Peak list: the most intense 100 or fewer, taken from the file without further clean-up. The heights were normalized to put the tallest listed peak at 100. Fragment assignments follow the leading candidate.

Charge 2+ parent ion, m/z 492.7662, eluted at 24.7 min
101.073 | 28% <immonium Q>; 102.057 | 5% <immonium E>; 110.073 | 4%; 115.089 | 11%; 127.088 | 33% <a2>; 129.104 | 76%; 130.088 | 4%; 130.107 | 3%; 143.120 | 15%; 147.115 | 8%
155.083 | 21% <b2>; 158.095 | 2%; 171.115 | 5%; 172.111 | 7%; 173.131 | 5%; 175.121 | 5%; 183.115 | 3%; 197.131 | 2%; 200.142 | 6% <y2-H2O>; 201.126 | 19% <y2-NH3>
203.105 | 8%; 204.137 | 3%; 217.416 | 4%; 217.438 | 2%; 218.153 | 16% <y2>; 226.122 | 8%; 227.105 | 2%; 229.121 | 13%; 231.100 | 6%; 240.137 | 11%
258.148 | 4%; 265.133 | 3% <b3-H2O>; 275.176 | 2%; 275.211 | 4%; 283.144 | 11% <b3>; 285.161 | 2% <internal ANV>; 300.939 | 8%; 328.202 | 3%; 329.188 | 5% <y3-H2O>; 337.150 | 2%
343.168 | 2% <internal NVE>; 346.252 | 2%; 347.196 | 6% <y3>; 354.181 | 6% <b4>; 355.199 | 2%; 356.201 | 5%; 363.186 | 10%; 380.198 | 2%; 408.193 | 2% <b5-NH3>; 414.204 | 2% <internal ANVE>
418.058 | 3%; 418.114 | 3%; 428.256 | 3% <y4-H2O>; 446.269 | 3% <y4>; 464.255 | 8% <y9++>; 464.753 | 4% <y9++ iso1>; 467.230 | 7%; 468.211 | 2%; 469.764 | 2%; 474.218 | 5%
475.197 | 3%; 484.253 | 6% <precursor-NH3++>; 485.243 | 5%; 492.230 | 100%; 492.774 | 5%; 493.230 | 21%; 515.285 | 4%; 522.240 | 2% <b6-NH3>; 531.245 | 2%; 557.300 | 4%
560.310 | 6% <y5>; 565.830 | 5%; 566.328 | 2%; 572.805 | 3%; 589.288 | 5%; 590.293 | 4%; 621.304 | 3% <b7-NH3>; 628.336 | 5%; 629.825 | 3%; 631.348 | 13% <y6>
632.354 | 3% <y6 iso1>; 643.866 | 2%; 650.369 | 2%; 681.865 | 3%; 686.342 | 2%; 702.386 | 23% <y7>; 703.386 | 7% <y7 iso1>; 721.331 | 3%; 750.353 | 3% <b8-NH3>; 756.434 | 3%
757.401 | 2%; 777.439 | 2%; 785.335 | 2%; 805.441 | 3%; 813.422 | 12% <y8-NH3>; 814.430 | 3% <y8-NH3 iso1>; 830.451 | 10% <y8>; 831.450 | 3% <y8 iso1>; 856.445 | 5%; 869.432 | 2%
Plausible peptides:
#1 GPQAANVEKA (99%)
Modified residues: none
Precursor error: +14.4 ppm
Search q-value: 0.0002
Precursor neutral mass: 983.518 Da
Order not fixed by the main ion series: K9-A10

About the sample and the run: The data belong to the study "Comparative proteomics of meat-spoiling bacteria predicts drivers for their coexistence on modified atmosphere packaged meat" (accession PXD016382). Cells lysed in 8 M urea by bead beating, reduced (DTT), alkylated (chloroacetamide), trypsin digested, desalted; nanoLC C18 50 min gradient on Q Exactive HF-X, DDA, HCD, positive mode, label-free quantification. The sample: material: bacterial cells; medium: meat simulation medium; time: exponential growth phase. The digest was prepared with trypsin. MS2 spectra: HCD, acquired on Q Exactive HF-X.